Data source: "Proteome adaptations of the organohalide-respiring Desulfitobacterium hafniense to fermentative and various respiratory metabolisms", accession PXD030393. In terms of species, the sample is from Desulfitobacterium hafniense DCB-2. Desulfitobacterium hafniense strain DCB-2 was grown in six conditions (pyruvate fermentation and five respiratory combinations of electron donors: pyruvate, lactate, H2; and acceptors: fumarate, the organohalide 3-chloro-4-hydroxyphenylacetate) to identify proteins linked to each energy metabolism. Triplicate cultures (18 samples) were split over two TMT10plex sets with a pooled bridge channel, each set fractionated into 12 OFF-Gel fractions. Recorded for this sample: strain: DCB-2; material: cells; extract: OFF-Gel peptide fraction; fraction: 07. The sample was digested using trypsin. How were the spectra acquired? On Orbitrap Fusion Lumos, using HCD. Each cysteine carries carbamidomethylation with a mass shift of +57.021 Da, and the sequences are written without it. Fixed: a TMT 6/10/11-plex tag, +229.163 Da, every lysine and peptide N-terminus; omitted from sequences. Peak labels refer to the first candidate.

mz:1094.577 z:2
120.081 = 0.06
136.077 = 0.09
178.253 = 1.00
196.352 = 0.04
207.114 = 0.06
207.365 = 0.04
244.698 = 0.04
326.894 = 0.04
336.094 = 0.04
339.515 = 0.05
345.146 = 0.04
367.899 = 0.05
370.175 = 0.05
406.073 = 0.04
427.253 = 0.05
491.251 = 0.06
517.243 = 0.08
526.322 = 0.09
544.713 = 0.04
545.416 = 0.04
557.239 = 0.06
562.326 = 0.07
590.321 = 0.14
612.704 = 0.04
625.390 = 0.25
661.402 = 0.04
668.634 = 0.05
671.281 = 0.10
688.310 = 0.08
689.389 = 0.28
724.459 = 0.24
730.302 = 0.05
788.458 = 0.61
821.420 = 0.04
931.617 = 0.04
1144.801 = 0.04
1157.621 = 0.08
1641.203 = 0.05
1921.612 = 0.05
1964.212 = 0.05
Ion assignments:
  345.146 y2 +YY
  491.251 b2 +M[+15.9949]N
  590.321 b3 +V
  689.389 b4 +V
  788.458 b5 +V
  1157.621 b9
  427.253 b2-CH4SO
  526.322 b3-CH4SO
  625.390 b4-CH4SO
  724.459 b5-CH4SO
  562.326 a3
  370.175 int PTGN
  517.243 int PTGNF
  120.081 immonium F
  136.077 immonium Y
First choice: M[+15.9949]NVVVPTGNFGNILAAYY
Estimated confidence: probable
Modified residues: oxidation on M1 | Elemental formula: C98[13C]4H155N22[15N]O28S | Theoretical neutral mass: 2187.1237 Da | Intensity explained: 50% | Order taken from the database: M1-N2, P6-N9, F10-A16